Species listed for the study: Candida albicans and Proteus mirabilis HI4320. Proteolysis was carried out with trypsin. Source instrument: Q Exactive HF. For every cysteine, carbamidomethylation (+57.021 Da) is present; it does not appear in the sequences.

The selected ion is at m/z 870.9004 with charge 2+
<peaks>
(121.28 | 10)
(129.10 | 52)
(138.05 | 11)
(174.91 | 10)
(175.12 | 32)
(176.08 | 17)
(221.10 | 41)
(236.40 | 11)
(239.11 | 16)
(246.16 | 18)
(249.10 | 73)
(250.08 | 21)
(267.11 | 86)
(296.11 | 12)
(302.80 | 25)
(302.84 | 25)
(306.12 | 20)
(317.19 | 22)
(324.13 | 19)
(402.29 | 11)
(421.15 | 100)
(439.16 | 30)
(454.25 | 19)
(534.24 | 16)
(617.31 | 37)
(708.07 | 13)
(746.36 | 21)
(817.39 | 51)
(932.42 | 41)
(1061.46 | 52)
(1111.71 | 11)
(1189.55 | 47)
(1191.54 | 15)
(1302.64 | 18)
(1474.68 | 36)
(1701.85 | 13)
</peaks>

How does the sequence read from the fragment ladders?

The neutral mass is 1739.786 Da for the 2+ precursor at m/z 870.9004.

y series, read from the C-terminus, starting from water plus a proton (19.018):
y1 175.12: +156.10 = R
y2 246.16: +71.04 = A
y3 317.19: +71.03 = A
y4 454.25: +137.06 = H
y5 617.31: +163.06 = Y
y6 746.36: +129.05 = E
y7 817.39: +71.03 = A
y8 932.42: +115.03 = a mass that would fit D
y9 1061.46: +129.04 = E
y10 1189.55: +128.09 = K
y11 1302.64: +113.09 = L/I
y13 1474.68: +172.04 = a mass that would fit D + G
Interval from the last y ion to the full peptide (MH+): 266.11 = a mass that would fit E + H

With a proton (1.007) as the starting point, the b ladder from the N-terminus reads:
b2 267.11: +266.10 = a mass that would fit E + H
b3 324.13: +57.02 = G
b4 439.16: +115.03 = D

These singly charged ions give only part of the sequence: (266.10 Da)GDLKE(115.03 Da)AEYHAAR. L is written for L/I.

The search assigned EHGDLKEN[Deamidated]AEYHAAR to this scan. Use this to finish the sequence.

The gap of 266.10 is EH, calculated 266.102.
The gap of 115.03 is N[Deamidated], calculated 115.027.
Peptide mass: 1739.786 Da (calculated).

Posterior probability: 99%
Assignments: 175.12 is y1 | 246.16 is y2 | 317.19 is y3 | 454.25 is y4 | 617.31 is y5 | 746.36 is y6 | 817.39 is y7 | 932.42 is y8 | 1061.46 is y9 | 1189.55 is y10 | 1302.64 is y11 | 1474.68 is y13 | 267.11 is b2 | 324.13 is b3 | 439.16 is b4 | 249.10 is b2-H2O | 306.12 is b3-H2O | 421.15 is b4-H2O | 534.24 is b5-H2O | 239.11 is a2